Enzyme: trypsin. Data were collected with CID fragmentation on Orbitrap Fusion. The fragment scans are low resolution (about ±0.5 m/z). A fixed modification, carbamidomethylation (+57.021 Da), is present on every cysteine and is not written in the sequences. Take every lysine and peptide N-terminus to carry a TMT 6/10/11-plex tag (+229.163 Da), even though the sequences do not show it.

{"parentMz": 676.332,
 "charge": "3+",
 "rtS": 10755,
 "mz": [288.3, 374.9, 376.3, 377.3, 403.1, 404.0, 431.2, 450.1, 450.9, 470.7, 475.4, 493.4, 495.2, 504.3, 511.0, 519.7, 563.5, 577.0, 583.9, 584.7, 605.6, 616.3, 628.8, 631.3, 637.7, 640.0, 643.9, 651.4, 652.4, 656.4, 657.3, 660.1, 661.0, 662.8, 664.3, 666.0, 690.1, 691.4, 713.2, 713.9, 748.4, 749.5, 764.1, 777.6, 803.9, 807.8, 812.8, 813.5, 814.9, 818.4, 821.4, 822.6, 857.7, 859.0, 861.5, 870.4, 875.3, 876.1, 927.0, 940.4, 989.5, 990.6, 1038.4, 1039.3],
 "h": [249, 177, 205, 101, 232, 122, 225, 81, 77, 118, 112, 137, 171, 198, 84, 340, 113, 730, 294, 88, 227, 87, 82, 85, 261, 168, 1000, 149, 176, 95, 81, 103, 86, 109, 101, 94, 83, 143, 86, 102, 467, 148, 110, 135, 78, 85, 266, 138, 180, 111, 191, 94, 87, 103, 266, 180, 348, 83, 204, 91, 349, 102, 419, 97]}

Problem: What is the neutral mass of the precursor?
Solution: 2025.974 Da; that is (m/z − 1.00728) times 3.

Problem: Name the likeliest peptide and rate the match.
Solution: YLGQGLQYGS(ph)FTDLR
Certainty: 95%
Runners-up: -

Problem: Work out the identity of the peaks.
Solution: prec-98(3+) = 643.9 | b8(2+) = 577.0 | b5 = 748.4 | y8 = 1038.4 | b7 = 989.5 | y7 = 875.3 | y8(2+) = 519.7 | y9(2+) = 583.9 | b6 = 861.5 | b12(2+) = 812.8 | y2 = 288.3 | y3 = 403.1 | b9(2+) = 605.6 | b14(2+) = 927.0 | y4 = 504.3 | b13-98(2+) = 821.4 | b13(2+) = 870.4 | b7(2+) = 495.2 | y5 = 651.4 | b5 iso1 = 749.5 | b4 = 691.4 | b3 = 563.5 | y6 = 818.4 | b12-98(2+) = 764.1 | b7 iso1 = 990.6 | y8 iso1 = 1039.3 | y7 iso1 = 876.1 | b12-18(2+) = 803.9

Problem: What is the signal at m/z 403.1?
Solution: At m/z 403.1: y3, corresponding to the last 3 residues (DLR), charge 1+.